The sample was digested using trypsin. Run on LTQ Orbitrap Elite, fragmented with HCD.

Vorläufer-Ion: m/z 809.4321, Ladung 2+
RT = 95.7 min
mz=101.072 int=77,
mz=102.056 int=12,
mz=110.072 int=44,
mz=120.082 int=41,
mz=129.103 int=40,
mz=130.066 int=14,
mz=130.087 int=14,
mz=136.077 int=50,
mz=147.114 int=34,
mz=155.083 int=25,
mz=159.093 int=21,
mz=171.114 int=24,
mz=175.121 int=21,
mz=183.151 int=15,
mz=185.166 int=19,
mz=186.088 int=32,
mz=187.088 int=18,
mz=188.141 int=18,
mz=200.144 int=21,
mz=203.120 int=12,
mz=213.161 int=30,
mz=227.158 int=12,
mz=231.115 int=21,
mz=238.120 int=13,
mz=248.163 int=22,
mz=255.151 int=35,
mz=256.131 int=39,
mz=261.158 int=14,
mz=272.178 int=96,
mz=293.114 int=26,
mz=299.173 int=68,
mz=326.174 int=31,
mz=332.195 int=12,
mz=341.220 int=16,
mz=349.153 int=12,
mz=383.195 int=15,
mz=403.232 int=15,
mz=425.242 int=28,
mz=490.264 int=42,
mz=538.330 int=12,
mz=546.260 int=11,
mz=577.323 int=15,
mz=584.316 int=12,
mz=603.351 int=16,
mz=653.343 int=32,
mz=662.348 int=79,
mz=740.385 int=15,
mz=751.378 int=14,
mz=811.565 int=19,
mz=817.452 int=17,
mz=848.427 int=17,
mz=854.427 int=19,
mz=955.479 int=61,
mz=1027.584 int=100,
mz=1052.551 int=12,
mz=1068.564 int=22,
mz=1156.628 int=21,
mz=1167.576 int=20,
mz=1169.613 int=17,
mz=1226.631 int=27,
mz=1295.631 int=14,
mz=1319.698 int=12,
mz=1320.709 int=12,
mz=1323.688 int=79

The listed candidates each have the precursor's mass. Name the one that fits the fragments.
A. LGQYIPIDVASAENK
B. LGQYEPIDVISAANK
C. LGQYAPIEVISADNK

B; LGQYEPIDVISAANK. Totals of matched b and y ions: 6 for A, 12 for B and 6 for C.

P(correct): 99%
Peak identities: 101.072 immonium Q, 102.056 immonium E, 129.103 y1-H2O, 130.087 y1-NH3, 136.077 immonium Y, 147.114 y1, 171.114 b2, 261.158 y2, 299.173 b3, 326.174 internal PID, 332.195 y3, 349.153 internal GQY, 403.232 y4, 425.242 internal PIDV, 490.264 y5, 538.330 internal PIDVI, 603.351 y6, 817.452 y8, 1027.584 y10, 1156.628 y11, 1319.698 y12, 1320.709 y12 13C